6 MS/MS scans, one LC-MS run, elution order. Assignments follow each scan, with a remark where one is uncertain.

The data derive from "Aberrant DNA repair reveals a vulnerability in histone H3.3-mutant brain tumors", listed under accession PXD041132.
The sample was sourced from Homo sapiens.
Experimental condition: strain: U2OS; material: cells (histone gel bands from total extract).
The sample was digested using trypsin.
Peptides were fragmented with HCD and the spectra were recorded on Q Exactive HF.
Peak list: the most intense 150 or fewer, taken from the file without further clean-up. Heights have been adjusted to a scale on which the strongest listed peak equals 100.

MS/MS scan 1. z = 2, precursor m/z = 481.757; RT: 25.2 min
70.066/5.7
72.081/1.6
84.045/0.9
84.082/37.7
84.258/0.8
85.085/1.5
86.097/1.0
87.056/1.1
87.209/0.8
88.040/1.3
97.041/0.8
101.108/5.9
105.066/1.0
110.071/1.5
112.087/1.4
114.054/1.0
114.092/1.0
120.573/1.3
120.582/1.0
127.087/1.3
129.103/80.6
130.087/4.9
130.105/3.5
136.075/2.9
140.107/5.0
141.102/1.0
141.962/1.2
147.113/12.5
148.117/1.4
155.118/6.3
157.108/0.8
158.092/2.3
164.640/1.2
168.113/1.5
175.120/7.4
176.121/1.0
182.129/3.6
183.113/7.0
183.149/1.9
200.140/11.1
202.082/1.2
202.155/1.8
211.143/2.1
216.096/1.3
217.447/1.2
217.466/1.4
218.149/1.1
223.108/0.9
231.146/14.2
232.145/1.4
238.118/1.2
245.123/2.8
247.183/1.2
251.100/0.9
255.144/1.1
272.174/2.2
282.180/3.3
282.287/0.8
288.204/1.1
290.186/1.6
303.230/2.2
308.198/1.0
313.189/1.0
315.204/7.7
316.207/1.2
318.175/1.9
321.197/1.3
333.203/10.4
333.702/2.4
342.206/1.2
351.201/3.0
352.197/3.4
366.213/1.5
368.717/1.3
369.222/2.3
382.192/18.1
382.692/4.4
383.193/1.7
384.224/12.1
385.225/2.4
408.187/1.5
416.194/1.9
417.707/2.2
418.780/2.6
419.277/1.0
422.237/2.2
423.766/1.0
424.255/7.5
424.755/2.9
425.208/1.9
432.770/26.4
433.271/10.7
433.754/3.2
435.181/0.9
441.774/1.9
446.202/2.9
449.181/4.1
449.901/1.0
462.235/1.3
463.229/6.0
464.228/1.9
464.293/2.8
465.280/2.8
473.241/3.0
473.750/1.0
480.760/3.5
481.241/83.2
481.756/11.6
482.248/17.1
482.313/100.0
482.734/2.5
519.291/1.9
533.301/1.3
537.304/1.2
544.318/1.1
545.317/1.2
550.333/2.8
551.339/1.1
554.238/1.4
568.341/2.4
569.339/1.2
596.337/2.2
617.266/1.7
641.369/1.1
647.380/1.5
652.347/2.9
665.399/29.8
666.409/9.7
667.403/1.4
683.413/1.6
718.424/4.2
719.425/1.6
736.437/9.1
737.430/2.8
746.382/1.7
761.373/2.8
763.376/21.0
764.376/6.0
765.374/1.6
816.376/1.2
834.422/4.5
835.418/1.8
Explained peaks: no ion series assigned
Interpretation: no confident match
Neutral mass: 961.499 Da

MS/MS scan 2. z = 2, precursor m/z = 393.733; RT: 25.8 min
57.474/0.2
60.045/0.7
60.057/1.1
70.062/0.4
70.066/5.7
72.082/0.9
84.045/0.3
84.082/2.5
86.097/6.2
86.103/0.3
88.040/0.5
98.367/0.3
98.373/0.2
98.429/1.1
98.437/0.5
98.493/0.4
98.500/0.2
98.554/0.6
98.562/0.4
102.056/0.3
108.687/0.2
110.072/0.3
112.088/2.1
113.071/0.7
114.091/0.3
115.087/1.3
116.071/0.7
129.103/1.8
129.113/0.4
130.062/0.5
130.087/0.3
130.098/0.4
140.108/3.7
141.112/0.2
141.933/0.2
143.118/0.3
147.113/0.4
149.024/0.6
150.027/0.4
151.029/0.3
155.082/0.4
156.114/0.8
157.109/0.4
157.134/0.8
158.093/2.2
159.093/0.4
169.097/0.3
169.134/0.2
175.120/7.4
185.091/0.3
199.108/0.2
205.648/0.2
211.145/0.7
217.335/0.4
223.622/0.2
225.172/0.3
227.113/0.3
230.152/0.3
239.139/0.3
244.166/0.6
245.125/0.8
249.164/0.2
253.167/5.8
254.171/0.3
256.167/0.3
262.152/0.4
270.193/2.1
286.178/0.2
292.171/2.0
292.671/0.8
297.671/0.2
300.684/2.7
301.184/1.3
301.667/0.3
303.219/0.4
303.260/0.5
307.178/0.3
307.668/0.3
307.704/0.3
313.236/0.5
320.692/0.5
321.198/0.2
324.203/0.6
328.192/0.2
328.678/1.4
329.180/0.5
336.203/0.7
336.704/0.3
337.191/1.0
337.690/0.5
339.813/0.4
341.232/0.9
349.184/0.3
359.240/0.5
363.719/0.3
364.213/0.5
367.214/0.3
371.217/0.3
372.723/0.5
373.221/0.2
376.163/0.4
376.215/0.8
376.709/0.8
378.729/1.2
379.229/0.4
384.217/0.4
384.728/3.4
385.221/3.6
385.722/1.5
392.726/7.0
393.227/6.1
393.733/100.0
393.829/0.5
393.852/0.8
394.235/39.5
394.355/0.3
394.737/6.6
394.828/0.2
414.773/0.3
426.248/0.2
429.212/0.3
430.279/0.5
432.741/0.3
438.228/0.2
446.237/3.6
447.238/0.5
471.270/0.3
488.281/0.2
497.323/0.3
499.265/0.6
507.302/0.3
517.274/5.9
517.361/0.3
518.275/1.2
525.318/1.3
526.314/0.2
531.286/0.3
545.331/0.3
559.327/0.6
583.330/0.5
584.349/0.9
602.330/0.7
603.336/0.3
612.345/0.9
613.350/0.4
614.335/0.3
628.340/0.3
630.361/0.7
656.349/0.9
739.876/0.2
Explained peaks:
175.120,y1 +R
262.152,y2 +S
349.184,y3 +S
446.237,y4 +P
223.622,y4^2+
517.274,y5 +A
337.191,y6^2+ +R
270.193,b2 +LR
341.232,b3 +A
525.318,b5 +PS
612.345,b6 +S
157.109,y1-H2O
158.093,y1-NH3
245.125,y2-NH3
429.212,y4-NH3
499.265,y5-H2O
656.349,y6-NH3
328.678,y6-NH3^2+
253.167,b2-NH3
324.203,b3-NH3
507.302,b5-H2O
297.671,b6-H2O^2+
313.236,a3
497.323,a5
384.728,precursor-H2O^2+
385.221,precursor-NH3^2+
393.733,precursor^2+
169.097,int. AP
185.091,int. PS
60.045,Imm-S
70.066,Imm-P
86.097,Imm-L/I
112.088,Imm-R-NH3
129.113,Imm-R
254.171,b2-NH3 isotope
329.180,y6-NH3^2+ isotope
337.690,y6^2+ isotope
385.722,precursor-NH3^2+ isotope
394.235,precursor^2+ isotope
394.737,precursor^2+ 2nd isotope
447.238,y4 isotope
518.275,y5 isotope
613.350,b6 isotope
Interpretation: LRAPSSR (high)
Chemical formula: C32H59N13O10
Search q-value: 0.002
Neutral mass: 785.451 Da

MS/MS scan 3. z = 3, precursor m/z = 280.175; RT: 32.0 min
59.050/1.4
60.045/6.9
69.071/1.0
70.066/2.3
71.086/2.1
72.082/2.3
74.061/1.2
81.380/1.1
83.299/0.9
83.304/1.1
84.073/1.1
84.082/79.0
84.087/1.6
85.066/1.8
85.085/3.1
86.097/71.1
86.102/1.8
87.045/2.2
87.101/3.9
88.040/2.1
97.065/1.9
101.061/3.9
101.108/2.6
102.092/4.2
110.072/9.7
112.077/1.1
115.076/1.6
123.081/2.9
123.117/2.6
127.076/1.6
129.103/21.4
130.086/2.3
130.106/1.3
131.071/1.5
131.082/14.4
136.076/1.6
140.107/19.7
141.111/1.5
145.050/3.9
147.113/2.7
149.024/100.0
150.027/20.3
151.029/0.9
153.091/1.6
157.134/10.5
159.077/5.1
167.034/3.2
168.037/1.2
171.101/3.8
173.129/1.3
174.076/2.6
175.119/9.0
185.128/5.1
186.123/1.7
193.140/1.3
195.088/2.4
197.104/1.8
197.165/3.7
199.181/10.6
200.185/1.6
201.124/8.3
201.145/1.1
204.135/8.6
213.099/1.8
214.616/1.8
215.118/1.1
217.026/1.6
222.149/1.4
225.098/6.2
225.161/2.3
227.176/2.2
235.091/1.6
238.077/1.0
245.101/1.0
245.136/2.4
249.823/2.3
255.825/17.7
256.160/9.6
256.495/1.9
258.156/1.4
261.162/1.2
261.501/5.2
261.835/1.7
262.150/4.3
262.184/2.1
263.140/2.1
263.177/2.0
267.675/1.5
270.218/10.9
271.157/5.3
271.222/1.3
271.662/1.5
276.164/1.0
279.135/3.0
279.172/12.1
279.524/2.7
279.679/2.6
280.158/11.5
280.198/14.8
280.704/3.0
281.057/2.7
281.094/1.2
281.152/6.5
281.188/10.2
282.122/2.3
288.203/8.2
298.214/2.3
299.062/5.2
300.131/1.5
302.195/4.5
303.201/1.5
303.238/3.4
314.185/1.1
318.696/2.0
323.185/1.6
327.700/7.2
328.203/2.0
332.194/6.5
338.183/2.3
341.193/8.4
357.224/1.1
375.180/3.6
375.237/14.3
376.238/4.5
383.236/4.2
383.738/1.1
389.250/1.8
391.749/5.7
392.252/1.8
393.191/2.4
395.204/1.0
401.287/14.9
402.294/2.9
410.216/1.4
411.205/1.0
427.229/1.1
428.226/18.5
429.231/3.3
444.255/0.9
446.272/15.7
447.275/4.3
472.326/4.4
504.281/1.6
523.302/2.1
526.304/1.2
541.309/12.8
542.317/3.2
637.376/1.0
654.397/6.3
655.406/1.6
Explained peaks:
147.113,y1 +K
74.061,y1^2+
204.135,y2 +G
341.193,y3 +H
171.101,y3^2+
428.226,y4 +S
214.616,y4^2+
541.309,y5 +I
271.157,y5^2+
654.397,y6 +I
327.700,y6^2+
185.128,b2 +IA
298.214,b3 +I
129.103,y1-H2O
130.086,y1-NH3
186.123,y2-H2O
323.185,y3-H2O
410.216,y4-H2O
411.205,y4-NH3
523.302,y5-H2O
262.150,y5-H2O^2+
637.376,y6-NH3
318.696,y6-H2O^2+
157.134,a2
270.218,a3
282.122,int. SHG
338.183,int. ISH
395.204,int. ISHG
60.045,Imm-S
84.082,Imm-K-NH3
86.097,Imm-L/I
101.108,Imm-K
110.072,Imm-H
85.085,Imm-K-NH3 isotope
87.101,Imm-L/I isotope
130.106,y1-H2O isotope
215.118,y4^2+ isotope
271.222,a3 isotope
328.203,y6^2+ isotope
429.231,y4 isotope
542.317,y5 isotope
655.406,y6 isotope
Interpretation: IAIISHGK (very high)
Chemical formula: C38H67N11O10
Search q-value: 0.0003
Neutral mass: 837.503 Da

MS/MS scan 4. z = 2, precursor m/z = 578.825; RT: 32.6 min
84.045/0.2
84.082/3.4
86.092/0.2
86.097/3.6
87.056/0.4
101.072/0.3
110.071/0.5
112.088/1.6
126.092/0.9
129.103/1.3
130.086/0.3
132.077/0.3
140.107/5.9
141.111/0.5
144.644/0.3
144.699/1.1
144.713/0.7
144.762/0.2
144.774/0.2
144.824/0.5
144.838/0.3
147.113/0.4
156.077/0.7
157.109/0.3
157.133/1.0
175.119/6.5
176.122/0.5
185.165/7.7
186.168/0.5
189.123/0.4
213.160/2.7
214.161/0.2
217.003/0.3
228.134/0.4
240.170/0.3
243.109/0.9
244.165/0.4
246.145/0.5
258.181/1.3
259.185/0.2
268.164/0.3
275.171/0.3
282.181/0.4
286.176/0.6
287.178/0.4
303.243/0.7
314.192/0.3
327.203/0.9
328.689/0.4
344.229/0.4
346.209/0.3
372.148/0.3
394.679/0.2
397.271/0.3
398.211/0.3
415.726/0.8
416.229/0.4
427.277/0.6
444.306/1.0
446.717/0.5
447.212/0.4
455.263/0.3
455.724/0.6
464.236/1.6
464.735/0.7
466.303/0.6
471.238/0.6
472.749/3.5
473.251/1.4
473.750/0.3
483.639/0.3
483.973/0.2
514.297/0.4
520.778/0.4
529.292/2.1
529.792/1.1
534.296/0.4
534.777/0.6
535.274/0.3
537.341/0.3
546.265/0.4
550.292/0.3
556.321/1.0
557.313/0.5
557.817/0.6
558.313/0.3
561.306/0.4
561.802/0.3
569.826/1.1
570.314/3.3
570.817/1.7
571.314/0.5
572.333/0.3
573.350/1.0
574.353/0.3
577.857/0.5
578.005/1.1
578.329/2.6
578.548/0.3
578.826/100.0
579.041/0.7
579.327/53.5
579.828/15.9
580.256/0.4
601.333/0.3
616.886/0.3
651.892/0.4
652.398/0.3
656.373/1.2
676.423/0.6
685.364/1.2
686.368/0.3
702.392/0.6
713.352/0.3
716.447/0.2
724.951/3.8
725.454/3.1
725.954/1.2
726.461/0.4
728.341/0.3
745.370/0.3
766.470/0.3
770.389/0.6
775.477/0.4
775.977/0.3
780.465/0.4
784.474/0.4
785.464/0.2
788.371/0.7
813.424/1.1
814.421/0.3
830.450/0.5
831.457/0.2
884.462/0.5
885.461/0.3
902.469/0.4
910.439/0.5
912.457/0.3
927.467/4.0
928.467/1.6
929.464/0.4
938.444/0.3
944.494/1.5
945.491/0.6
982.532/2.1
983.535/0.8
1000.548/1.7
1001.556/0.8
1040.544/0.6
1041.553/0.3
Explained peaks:
175.119,y1 +R
444.306,y3 +LR
573.350,y4 +E
702.392,y5 +E
830.450,y6 +Q
415.726,y6^2+
944.494,y7 +N
472.749,y7^2+
529.292,y8^2+ +I
213.160,b2 +VI
327.203,b3 +N
455.263,b4 +Q
713.352,b6 +EE
982.532,b8 +LR
157.109,y1-H2O
314.192,y2-NH3
427.277,y3-NH3
556.321,y4-NH3
685.364,y5-NH3
813.424,y6-NH3
927.467,y7-NH3
464.236,y7-NH3^2+
1040.544,y8-NH3
520.778,y8-NH3^2+
185.165,a2
569.826,precursor-H2O^2+
570.314,precursor-NH3^2+
578.826,precursor^2+
228.134,int. IN
243.109,int. NQ
84.045,Imm-E-H2O
86.097,Imm-L/I
87.056,Imm-N
101.072,Imm-Q
112.088,Imm-R-NH3
176.122,y1 isotope
186.168,a2 isotope
214.161,b2 isotope
416.229,y6^2+ isotope
464.735,y7-NH3^2+ isotope
473.251,y7^2+ isotope
473.750,y7^2+ 2nd isotope
529.792,y8^2+ isotope
570.817,precursor-NH3^2+ isotope
571.314,precursor-NH3^2+ 2nd isotope
574.353,y4 isotope
579.327,precursor^2+ isotope
579.828,precursor^2+ 2nd isotope
686.368,y5-NH3 isotope
814.421,y6-NH3 isotope
831.457,y6 isotope
928.467,y7-NH3 isotope
929.464,y7-NH3 2nd isotope
945.491,y7 isotope
983.535,b8 isotope
1041.553,y8-NH3 isotope
Interpretation: VINQEELRR (very high)
Chemical formula: C48H85N17O16
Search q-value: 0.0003
Neutral mass: 1155.635 Da

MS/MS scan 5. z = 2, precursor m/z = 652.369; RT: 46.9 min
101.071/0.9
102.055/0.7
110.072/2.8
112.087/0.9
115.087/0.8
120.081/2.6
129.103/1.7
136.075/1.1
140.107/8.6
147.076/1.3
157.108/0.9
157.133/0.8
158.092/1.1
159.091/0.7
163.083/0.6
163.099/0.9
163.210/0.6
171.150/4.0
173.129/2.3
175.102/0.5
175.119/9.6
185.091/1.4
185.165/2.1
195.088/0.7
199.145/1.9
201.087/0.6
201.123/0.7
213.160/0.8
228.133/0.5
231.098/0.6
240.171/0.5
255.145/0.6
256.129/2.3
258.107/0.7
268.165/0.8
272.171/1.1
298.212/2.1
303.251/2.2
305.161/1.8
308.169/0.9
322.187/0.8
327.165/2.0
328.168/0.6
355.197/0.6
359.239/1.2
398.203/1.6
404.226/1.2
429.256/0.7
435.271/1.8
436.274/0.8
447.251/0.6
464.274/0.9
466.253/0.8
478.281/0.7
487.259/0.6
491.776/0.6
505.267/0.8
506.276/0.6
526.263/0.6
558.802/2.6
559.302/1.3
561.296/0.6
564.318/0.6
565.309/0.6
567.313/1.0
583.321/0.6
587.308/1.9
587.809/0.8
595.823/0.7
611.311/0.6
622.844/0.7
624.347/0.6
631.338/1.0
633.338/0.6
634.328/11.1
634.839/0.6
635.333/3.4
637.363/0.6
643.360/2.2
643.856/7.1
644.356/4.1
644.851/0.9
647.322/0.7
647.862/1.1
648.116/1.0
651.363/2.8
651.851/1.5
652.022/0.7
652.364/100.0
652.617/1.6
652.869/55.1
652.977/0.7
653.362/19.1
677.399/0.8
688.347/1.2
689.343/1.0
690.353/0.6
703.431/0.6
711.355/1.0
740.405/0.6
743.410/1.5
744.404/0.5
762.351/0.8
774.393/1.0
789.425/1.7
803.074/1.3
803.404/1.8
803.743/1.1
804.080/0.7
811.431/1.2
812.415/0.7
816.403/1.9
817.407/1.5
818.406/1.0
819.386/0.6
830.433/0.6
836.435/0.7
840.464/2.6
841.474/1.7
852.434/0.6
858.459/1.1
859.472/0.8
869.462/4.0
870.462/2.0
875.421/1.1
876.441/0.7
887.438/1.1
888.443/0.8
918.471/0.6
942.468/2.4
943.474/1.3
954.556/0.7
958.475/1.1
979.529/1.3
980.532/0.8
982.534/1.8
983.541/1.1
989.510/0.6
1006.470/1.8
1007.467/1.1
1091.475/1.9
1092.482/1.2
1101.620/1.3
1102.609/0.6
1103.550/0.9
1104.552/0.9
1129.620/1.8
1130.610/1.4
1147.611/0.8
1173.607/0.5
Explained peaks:
175.119,y1 +R
322.187,y2 +F
435.271,y3 +I
564.318,y4 +E
677.399,y5 +I
840.464,y6 +Y
567.313,y8^2+ +HR
595.823,y9^2+ +G
308.169,b3 +IGH
464.274,b4 +R
740.405,b6 +YI
869.462,b7 +E
982.534,b8 +I
491.776,b8^2+
1129.620,b9 +F
565.309,b9^2+
157.108,y1-H2O
158.092,y1-NH3
305.161,y2-NH3
979.529,y7-NH3
558.802,y8-NH3^2+
1173.607,y9-NH3
587.308,y9-NH3^2+
447.251,b4-NH3
852.434,b7-NH3
436.274,a4
954.556,a8
1101.620,a9
643.360,precursor-H2O^2+
643.856,precursor-NH3^2+
652.364,precursor^2+
102.055,Imm-E
110.072,Imm-H
112.087,Imm-R-NH3
120.081,Imm-F
136.075,Imm-Y
559.302,y8-NH3^2+ isotope
587.809,y9-NH3^2+ isotope
644.356,precursor-NH3^2+ isotope
652.869,precursor^2+ isotope
841.474,y6 isotope
870.462,b7 isotope
980.532,y7-NH3 isotope
983.541,b8 isotope
Interpretation: IGHRYIEIFR (very high)
Chemical formula: C61H94N18O14
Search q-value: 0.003
Neutral mass: 1302.723 Da

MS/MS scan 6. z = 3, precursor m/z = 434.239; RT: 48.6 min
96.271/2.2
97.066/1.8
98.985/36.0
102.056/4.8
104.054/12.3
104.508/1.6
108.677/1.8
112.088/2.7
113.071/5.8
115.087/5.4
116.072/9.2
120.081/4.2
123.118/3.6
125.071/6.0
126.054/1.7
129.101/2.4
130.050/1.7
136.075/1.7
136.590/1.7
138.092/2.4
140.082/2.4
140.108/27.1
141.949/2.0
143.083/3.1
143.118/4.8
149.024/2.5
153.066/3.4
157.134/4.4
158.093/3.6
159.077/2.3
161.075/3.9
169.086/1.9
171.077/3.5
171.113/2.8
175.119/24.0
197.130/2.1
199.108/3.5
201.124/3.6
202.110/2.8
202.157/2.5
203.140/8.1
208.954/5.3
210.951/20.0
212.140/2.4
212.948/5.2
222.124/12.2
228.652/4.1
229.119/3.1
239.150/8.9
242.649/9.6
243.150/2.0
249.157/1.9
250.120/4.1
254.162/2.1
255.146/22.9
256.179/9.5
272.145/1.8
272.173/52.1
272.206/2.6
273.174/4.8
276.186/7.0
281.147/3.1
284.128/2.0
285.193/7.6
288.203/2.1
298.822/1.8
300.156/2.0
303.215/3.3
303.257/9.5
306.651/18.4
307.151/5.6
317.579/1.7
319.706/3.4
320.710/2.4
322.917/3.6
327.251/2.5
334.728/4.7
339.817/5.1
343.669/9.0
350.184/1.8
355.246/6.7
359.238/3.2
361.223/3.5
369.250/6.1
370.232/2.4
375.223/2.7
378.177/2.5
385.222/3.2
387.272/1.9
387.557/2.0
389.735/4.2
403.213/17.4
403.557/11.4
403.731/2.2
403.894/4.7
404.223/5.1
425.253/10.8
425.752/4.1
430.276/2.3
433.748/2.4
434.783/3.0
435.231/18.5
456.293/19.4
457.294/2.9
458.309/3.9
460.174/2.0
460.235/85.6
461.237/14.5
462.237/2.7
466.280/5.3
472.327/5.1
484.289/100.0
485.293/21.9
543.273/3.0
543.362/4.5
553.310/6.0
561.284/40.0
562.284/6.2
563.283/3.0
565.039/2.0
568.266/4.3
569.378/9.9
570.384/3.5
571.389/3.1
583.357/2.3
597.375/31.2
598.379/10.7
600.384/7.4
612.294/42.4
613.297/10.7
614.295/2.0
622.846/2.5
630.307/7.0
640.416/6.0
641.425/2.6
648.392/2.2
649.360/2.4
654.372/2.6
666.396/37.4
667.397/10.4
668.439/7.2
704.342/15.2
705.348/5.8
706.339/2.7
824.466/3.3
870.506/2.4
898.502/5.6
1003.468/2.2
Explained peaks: no ion series assigned
Interpretation: unidentified
Neutral mass: 1299.695 Da